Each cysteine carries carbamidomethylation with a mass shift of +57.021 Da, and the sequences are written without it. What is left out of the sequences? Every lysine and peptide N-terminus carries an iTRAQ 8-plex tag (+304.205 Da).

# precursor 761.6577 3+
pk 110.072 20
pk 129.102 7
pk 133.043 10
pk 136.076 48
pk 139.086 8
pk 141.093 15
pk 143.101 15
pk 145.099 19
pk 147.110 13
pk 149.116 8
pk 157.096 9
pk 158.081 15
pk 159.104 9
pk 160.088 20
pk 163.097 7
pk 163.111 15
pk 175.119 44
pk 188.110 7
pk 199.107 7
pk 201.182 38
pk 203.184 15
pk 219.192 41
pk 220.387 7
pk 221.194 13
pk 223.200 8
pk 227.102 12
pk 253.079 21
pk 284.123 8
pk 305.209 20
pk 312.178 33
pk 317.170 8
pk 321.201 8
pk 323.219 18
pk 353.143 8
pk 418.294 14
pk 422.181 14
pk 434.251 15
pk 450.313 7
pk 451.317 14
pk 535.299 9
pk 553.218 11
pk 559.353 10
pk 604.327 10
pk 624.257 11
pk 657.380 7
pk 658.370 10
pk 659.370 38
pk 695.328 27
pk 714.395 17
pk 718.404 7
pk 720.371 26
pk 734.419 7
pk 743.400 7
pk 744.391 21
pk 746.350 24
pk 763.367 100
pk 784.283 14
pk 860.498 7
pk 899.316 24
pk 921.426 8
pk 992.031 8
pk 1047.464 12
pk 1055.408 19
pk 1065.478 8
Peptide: ETCPEGSYGVDCAMSCR
Estimated confidence: 99%
Alternative assignments: none close
Formula: C83[13C]7H143N26[15N]O34S4 | Precursor mass error: +5.9 ppm | Intensity explained: 28% | Bonds covered: 12 of 16 | Measured neutral mass: 2281.951 Da
Peak identities: 133.043 [immonium C(cam)], 136.076 [immonium Y], 175.119 [y1], 284.123 [int. PEG], 305.209 [whole tag], 422.181 [y3], 434.251 [b1], 535.299 [b2], 553.218 [y4], 624.257 [y5], 695.328 [b3], 784.283 [y6], 899.316 [y7], 921.426 [b5], 1047.464 [b7-H2O], 1055.408 [y9], 1065.478 [b7]

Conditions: The sample originates from Penaeus vannamei. Experimental condition: material: hepatopancreas; treatment: white spot syndrome virus infection; time: 12 h post infection. Proteins were subjected to digestion with trypsin. Instrument used: Q Exactive HF.